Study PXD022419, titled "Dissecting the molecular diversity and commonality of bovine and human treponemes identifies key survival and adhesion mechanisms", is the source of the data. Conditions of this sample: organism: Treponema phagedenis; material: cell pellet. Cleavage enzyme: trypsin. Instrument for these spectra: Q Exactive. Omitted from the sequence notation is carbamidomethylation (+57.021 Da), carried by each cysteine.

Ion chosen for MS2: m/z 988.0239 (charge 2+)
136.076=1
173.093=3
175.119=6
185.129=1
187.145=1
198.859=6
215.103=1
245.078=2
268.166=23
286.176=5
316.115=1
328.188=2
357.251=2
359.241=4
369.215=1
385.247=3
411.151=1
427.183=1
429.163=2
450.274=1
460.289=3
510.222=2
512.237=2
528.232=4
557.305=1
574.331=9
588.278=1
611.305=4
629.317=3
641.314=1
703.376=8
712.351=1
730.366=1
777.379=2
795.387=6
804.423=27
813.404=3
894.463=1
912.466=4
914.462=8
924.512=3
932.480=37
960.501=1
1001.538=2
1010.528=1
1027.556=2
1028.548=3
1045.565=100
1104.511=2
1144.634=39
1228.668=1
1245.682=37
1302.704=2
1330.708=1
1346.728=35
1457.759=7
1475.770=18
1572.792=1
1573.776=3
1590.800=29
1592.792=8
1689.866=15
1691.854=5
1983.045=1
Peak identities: 1045.57: y9 | 1144.63: y10 | 932.48: y8 | 1245.68: y11 | 1346.73: y12 | 1590.80: y14 | 804.42: y7 | 268.17: b3-H2O | 1475.77: y13 | 1689.87: y15 | 574.33: y5 | 703.38: y6 | 1457.76: y13-H2O | 175.12: y1 | 286.18: b3 | 359.24: y3 | 611.31: b6-H2O | 912.47: b9-H2O | 813.40: b8-H2O | 1028.55: y9-NH3 | 460.29: y4 | 1573.78: y14-NH3 | 173.09: b2 | 629.32: b6 | 385.25: b4 | 357.25: a4 | 328.19: IVD internal | 1027.56: y9-H2O | 245.08: DE internal | 1572.79: y14-H2O | 557.31: y5-NH3 | 712.35: b7-H2O | 185.13: AI internal | 215.10: VD internal | 730.37: b7
Possible peptides:
- ATIVDETTVLQTENTAIR | 0.99
Modifications: none
Formula: C83H143N23O32
Theoretical neutral mass: 1974.0269 Da
Mass error: +3.2 ppm
Explained intensity: 86%
Cleavages seen: 15 of 17
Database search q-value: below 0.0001
Protein: 1-acyl-sn-glycerol-3-phosphate acyltransferase (FUT82_00990, A0A0B7GYV1)
Residues: 24-41
Stretches of unproven order: A1-T2, A16-I17